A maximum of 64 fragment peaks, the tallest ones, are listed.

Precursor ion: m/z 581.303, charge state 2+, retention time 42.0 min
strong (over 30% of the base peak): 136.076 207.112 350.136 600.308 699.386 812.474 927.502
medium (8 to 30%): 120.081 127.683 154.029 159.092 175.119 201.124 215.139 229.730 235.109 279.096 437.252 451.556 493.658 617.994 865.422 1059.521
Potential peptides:
1. AYDLVYYVR, 99%
Modifications: none
Backbone bonds with an ion: 6 of 8
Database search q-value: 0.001
Organism: Homo sapiens
Specificity: one end was not made by the enzyme
Peaks accounted for: 136.08 (Imm-Y) | 175.12 (y1) | 207.11 (a2) | 235.11 (b2) | 350.14 (b3) | 437.25 (y3) | 600.31 (y4) | 699.39 (y5) | 812.47 (y6) | 927.50 (y7)

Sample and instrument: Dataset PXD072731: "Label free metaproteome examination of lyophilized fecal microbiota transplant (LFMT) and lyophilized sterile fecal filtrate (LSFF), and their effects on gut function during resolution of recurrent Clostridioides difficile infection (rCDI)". The origin of the sample is Homo sapiens. Products resuspended in water, centrifuged into soluble and insoluble fractions; SDS boiling, bead-beating, FASP trypsin/LysC digestion, C18 cleanup; label-free DDA on Vanquish Neo nanoLC with EASY-Spray C18 column and Orbitrap Exploris 480. Proteins were cut into peptides with trypsin. MS instrument: Orbitrap Exploris 480 | fragmentation: HCD.